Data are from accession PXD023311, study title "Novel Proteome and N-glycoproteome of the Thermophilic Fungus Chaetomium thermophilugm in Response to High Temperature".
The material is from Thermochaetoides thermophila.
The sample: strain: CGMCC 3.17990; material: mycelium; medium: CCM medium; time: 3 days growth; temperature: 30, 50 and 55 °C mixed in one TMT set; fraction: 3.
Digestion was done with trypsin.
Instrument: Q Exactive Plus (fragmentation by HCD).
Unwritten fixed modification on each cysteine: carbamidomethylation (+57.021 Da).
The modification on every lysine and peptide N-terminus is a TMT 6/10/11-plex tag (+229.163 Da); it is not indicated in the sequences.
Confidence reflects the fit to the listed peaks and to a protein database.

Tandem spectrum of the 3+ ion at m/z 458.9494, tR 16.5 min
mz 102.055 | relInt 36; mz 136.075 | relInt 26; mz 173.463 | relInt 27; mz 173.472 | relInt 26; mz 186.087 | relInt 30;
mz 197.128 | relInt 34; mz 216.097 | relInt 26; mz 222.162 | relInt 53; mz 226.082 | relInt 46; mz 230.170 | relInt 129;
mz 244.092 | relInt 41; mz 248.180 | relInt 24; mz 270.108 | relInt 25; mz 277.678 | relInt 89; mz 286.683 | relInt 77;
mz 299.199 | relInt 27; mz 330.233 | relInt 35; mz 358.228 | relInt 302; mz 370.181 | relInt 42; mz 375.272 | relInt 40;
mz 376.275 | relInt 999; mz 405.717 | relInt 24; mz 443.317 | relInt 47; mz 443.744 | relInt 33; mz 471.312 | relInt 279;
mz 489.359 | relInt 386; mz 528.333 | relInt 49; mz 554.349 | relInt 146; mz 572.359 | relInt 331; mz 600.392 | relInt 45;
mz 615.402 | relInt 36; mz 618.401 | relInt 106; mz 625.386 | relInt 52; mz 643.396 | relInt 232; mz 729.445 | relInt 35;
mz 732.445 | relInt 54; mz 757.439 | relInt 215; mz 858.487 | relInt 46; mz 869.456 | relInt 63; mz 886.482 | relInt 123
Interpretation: QITANEIK
P(correct): 99%
Modified residues: only the fixed ones | Elemental formula: C55[13C]8H109N13[15N]2O18 | Precursor mass error: -1.5 ppm | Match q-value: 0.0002 | Protein: Uncharacterized protein (CTHT_0029880, G0S8H3) | Residues: 126-133 | Species: Chaetomium thermophilum | Order not fixed by the main ion series: none
Annotation: 102.055 imm(E), 186.087 int AN, 216.097 int NE-CO, 226.082 int NE-H2O, 230.170 intact tag, 244.092 int NE, 330.233 a1, 358.228 b1, 376.275 y1, 443.317 a2, 471.312 b2, 489.359 y2, 554.349 b3-H2O, 572.359 b3, 600.392 y3-H2O, 615.402 a4, 618.401 y3, 625.386 b4-H2O, 643.396 b4, 729.445 a5, 732.445 y4, 757.439 b5, 858.487 a6, 869.456 b6-NH3, 886.482 b6